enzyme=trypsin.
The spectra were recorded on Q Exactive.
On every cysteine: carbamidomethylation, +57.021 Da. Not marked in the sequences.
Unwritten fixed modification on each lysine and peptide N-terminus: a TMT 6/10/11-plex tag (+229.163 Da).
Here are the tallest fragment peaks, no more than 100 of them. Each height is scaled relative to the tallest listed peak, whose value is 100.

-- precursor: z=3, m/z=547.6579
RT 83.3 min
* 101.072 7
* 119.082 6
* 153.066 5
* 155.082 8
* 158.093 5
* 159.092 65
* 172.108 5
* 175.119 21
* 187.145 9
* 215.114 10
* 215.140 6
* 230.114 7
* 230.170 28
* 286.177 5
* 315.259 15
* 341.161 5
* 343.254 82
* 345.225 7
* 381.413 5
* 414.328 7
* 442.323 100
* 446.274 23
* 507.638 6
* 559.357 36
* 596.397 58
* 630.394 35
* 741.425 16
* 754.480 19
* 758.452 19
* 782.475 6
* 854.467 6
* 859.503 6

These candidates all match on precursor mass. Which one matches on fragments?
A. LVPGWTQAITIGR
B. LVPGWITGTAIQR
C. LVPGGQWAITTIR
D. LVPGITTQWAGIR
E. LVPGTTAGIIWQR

A: LVPGWTQAITIGR.

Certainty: very strong
Peak identities: 101.072 = immonium Q; 155.082 = int PG; 158.093 = y1-NH3; 159.092 = immonium W; 175.119 = y1; 187.145 = int IT-CO; 215.114 = y2-NH3; 215.140 = int IT; 230.114 = int TQ; 230.170 = cleaved tag; 286.177 = int AIT; 315.259 = a1; 341.161 = int PGW; 343.254 = b1; 345.225 = y3; 414.328 = a2; 442.323 = b2; 446.274 = y4; 559.357 = y5; 596.397 = b4; 630.394 = y6; 741.425 = y7-NH3; 754.480 = a5; 758.452 = y7; 782.475 = b5; 859.503 = y8